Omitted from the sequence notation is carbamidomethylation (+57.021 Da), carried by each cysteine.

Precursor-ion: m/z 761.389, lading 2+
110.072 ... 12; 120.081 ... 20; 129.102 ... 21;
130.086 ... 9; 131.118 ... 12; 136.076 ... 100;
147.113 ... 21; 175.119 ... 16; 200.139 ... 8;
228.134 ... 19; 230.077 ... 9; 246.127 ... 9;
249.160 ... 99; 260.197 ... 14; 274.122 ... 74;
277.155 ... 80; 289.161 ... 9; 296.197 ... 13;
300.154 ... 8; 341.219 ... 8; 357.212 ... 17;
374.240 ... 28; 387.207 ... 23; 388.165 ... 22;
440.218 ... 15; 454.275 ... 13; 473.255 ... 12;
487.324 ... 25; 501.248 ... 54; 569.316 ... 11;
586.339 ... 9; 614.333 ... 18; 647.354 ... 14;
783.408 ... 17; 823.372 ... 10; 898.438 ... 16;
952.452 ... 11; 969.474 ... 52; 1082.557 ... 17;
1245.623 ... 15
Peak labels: 136.08 is immonium Y; 249.16 is a2; 277.16 is b2; 969.47 is y9; 129.10 is y1-H2O; 147.11 is y1; 783.41 is y7; 1082.56 is y10; 898.44 is y8; 440.22 is b3; 1245.62 is y11; 260.20 is y2; 454.28 is y4; 110.07 is immonium H; 952.45 is y9-NH3; 130.09 is y1-NH3; 300.15 is IAD internal
Sequences that fit:
1) YLYIADTNNHGIK	0.99
Modified residues: none
Explained intensity: 54%
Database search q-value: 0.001
Precursor neutral mass: 1520.763 Da
Residues the ladder does not order: Y1-L2, T7-N9, H10-G11

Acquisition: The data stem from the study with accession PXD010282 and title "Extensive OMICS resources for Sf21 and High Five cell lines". The study's record names Spodoptera frugiperda and Trichoplusia ni. Experimental condition: strain: Sf21; material: cells; extract: tryptic peptides, high pH reversed-phase prefractionated; method: MaxQuant Andromeda peak list, HCD FTMS. The digesting enzyme was trypsin. The peak lists were processed by MaxQuant, which moves fragments of known charge to their 1+ m/z.